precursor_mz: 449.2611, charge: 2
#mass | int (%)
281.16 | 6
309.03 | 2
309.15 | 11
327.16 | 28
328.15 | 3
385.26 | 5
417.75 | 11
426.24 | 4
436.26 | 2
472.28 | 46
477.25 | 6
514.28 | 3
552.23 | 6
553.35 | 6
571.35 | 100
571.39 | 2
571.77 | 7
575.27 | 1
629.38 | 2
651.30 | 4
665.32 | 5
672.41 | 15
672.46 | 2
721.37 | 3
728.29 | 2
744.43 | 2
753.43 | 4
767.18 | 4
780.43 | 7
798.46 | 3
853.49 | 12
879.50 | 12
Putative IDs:
- AAPSVSPLR [0.80]
- anything else [0.20]
Annotated peaks: 309.15 (b(4)-H2O) | 327.16 (b(4)) | 385.26 (y(3)) | 426.24 (b(5)) | 472.28 (y(4)) | 553.35 (y(5)-H2O) | 571.35 (y(5))

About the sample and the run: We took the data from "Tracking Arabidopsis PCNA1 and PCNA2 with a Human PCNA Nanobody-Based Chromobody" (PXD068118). The sample derives from Arabidopsis thaliana. Buds cross-linked with formaldehyde, nuclear extract sonicated, RFP-Trap magnetic agarose immunoprecipitation, Laemmli elution, methanol precipitation, DTT/iodoacetamide, trypsin digestion; nanoElute 2 with Aurora 25 cm C18 column, 70-min gradient, timsTOF Pro 2 DDA. Proteolytic enzyme: trypsin. MS/MS acquired on timsTOF Pro 2.